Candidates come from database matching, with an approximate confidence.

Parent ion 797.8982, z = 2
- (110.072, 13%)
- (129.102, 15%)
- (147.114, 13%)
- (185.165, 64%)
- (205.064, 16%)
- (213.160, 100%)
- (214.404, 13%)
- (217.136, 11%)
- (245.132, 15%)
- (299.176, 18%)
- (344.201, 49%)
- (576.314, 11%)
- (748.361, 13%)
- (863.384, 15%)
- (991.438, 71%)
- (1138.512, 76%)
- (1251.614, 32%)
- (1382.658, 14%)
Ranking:
  VLMLFGADGDRDASK - 99%
Modified residues: none | Monoisotopic mass: 1593.7821 Da | Matched intensity: 89% | Bonds covered: 8 of 14 | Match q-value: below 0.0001 | Order not shown by the fragments: V1-L2, G6-A7, G9-D10, R11-S14
Ions assigned: y1-H2O at 129.102; y1 at 147.114; a2 at 185.165; b2 at 213.160; int(LM-CO) at 217.136; int(LM) at 245.132; b3 at 344.201; y5 at 576.314; y7 at 748.361; y8 at 863.384; y10 at 991.438; y11 at 1138.512; y12 at 1251.614; y13 at 1382.658

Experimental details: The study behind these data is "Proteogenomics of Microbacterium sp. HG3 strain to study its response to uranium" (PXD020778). The biological source of the sample is Microbacterium sp. Protease used: trypsin. Acquisition instrument: Q Exactive HF.